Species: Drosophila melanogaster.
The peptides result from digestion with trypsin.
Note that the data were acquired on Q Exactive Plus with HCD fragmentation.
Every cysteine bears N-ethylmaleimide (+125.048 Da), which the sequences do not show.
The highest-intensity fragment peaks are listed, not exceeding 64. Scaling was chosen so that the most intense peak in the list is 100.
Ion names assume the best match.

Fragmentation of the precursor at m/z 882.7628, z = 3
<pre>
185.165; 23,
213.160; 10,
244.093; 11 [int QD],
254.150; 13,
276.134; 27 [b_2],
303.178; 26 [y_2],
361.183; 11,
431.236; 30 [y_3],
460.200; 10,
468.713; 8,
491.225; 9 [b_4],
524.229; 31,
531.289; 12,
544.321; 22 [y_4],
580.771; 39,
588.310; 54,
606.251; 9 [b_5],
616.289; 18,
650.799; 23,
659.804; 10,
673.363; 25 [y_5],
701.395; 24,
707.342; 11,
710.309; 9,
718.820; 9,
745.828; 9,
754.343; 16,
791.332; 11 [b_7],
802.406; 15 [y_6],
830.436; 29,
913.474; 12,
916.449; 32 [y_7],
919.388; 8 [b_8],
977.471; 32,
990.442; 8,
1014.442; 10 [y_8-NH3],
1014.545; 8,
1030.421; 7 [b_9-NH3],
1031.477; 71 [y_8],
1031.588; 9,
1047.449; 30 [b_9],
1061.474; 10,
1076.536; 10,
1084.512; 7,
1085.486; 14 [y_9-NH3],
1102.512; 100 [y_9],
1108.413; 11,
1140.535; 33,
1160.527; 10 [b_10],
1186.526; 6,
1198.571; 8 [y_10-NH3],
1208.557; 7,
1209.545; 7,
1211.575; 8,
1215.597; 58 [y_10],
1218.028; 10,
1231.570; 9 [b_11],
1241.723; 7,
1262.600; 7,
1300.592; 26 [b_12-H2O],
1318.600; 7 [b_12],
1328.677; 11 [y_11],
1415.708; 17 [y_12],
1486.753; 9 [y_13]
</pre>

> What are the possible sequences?
FQSQDGQQQLASLLADNEELQQR (99%)
Further peaks fit a co-eluting peptide: VLDEEM[+15.9949]KEAFNNAYM[+15.9949]ELGGLGER, 3+, precursor 883.07. Ions: b_2 213.160, y_3 361.183, y_5 531.289, y_6 588.310, y_7 701.395, y_8 830.436, y_9 977.471, b_8 990.442, y_10 1140.535, b_10 1208.557, y_11 1211.575